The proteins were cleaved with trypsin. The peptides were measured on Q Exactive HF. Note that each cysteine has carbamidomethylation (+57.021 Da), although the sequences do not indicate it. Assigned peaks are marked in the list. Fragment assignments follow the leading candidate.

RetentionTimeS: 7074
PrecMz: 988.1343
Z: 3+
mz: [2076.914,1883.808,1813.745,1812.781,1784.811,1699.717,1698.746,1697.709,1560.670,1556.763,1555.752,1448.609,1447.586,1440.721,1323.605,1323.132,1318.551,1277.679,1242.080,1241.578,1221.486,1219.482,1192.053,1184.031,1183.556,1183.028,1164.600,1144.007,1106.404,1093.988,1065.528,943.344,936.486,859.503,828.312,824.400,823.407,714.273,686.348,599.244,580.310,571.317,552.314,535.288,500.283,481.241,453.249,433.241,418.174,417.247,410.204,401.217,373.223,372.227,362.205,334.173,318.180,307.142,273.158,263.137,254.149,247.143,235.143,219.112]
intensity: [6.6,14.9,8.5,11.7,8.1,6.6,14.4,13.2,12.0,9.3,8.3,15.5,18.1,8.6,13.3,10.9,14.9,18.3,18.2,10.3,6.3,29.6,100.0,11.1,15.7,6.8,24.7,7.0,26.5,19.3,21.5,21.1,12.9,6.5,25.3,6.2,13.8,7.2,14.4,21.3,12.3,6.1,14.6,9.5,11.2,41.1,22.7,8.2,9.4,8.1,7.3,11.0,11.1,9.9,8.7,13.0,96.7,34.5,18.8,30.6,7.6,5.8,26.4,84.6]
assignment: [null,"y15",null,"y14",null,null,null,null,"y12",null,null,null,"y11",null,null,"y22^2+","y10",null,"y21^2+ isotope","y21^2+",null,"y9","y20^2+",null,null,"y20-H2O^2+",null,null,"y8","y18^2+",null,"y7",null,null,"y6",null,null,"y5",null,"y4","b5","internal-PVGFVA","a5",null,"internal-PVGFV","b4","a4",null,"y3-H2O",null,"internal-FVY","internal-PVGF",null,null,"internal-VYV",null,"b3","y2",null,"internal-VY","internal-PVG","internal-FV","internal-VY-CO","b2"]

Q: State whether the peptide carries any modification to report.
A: No.

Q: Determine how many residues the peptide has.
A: 25 amino acid residues.

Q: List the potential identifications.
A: AFVYVPVGFVADHLEVLYDNDYECK (confidence 99%)

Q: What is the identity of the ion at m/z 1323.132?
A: m/z 1323.132 = y22^2+; the last 22 residues (YVPVGFVADHLEVLYDNDYECK), charge 2+.

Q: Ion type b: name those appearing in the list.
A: b2, b3, b4 and b5.